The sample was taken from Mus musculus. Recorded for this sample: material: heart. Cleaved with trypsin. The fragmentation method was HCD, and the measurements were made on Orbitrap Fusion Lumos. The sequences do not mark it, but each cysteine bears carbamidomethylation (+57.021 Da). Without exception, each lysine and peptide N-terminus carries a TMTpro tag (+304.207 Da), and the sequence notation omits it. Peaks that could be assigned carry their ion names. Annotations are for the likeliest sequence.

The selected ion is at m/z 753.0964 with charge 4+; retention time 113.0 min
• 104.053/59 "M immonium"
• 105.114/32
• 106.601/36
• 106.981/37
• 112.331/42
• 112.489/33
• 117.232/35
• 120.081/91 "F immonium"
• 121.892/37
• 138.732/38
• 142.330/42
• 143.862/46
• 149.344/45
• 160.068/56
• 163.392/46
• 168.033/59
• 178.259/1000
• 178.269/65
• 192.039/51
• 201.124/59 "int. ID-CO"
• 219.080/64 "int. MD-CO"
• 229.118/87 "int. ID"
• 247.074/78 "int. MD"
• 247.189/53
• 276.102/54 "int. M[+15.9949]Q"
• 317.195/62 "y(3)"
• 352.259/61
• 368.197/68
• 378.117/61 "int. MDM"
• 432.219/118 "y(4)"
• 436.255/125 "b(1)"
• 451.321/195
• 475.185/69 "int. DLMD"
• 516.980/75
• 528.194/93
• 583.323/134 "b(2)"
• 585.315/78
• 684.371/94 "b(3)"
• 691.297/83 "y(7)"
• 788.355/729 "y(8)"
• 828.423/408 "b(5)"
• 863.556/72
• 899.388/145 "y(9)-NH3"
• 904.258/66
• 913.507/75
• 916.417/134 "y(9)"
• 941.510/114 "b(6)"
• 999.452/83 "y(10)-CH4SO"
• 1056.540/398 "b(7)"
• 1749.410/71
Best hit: MFTSGIDLMDMASELM[+15.9949]QPSGDDAAR [possible, 40%]; or MFTSGIDLMDM[+15.9949]ASELMQPSGDDAAR [unlikely, 25%]; or MFTSGIDLM[+15.9949]DMASELMQPSGDDAAR [unlikely, 20%]
Localization is not certain.
Protein: Delta(3,5)-Delta(2,4)-dienoyl-CoA isomerase, mitochondrial (Ech1, O35459) | Protein positions: 112-136 | Taxon: Mus musculus